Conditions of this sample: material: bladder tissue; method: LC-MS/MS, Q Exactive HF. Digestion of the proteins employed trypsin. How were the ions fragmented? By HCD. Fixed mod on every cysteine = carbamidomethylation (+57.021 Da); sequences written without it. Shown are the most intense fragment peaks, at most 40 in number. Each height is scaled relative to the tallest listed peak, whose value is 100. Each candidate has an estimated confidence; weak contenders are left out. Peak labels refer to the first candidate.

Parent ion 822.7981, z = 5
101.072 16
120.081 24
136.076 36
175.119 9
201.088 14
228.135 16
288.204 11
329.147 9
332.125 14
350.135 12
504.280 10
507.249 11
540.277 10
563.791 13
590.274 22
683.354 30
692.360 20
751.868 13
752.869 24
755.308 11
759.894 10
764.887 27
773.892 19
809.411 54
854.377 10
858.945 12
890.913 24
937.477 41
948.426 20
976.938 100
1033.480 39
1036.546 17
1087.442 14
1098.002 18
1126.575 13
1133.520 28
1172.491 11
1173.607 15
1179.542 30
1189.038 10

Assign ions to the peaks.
[(101.072, "imm. Q"), (120.081, "imm. F"), (136.076, "imm. Y"), (175.119, "y1"), (201.088, "int(AE)"), (228.135, "int(VQ)"), (288.204, "y2"), (329.147, "int(QAE)"), (350.135, "int(YDA)"), (504.280, "y4"), (507.249, "b9++"), (563.791, "b10++"), (683.354, "b13-H2O++"), (692.360, "b13++"), (751.868, "y13++"), (764.887, "b14-H2O++"), (773.892, "b14++"), (809.411, "b15++"), (858.945, "b16++"), (890.913, "y15++"), (937.477, "y8"), (948.426, "y16++"), (976.938, "y17++"), (1033.480, "y18++"), (1036.546, "y9"), (1098.002, "y19++"), (1126.575, "b10"), (1133.520, "y20++"), (1173.607, "y10"), (1189.038, "y21-NH3++")]

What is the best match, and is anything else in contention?
  LPCSFVTHALLGSYAVQAELGDYDAEEHVGNYVSELR, 99%

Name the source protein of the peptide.
Band 4.1-like protein 1 (EPB41L1, Q9H4G0), residues 205 to 241.